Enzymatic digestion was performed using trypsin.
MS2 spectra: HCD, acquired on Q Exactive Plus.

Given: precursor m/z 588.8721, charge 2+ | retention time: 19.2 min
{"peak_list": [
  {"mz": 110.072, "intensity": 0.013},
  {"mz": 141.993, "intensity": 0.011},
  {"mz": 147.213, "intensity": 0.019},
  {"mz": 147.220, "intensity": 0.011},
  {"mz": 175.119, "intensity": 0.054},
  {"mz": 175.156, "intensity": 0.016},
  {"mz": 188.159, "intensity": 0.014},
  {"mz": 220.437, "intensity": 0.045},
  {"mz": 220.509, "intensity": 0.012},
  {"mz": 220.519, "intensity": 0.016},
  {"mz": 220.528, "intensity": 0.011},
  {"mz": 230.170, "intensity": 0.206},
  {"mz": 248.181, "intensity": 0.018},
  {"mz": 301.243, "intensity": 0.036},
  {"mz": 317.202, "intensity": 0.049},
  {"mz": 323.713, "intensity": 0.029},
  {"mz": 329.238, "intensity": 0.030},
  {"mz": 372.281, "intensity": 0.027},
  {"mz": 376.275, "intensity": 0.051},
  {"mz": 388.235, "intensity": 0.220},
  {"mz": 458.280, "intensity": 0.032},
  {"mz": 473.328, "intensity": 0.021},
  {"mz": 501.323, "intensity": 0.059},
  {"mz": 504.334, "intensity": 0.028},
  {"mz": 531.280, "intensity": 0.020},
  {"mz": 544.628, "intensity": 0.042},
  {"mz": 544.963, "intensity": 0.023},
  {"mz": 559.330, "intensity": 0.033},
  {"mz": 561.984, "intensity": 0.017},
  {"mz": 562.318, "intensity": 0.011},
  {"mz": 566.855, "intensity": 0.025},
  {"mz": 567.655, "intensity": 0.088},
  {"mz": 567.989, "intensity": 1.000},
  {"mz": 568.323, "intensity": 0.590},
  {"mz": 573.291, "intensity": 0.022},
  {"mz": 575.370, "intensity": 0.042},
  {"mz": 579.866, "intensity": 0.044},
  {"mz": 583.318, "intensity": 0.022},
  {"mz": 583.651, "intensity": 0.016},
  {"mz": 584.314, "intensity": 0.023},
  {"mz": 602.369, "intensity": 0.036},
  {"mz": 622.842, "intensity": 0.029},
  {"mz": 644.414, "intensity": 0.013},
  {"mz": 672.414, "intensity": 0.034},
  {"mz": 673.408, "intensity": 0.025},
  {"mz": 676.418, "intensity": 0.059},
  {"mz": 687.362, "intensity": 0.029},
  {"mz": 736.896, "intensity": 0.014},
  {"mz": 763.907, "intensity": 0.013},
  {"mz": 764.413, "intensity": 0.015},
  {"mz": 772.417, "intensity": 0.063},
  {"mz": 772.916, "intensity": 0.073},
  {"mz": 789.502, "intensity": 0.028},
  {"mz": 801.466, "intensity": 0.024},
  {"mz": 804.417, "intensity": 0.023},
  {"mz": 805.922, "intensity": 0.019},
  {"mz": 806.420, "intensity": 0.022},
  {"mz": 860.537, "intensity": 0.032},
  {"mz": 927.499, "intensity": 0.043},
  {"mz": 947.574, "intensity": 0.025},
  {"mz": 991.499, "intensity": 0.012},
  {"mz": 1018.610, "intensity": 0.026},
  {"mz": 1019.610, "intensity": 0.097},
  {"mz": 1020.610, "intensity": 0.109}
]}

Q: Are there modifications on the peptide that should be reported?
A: Yes, it carries a TMT 6/10/11-plex tag on the N-terminus and a TMT 6/10/11-plex tag on K7.

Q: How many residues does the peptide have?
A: Peptide length = 7 residues.

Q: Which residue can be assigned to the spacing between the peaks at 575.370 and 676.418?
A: Delta = 101.048; match: threonine (T) (residue mass 101.048).

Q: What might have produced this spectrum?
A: {"[TMT6plex]-SALTAQK[TMT6plex]": "99%"}

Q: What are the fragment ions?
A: 230.170 = cleaved tag | 317.202 = b1 | 376.275 = y1 | 388.235 = b2 | 473.328 = a3 | 501.323 = b3 | 504.334 = y2 | 575.370 = y3 | 579.866 = parent-H2O²⁺ | 602.369 = b4 | 673.408 = b5 | 676.418 = y4 | 789.502 = y5 | 801.466 = b6 | 860.537 = y6

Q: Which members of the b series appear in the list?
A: b1, b2, b3, b4, b5 and b6.

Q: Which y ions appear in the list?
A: y1, y2, y3, y4, y5 and y6.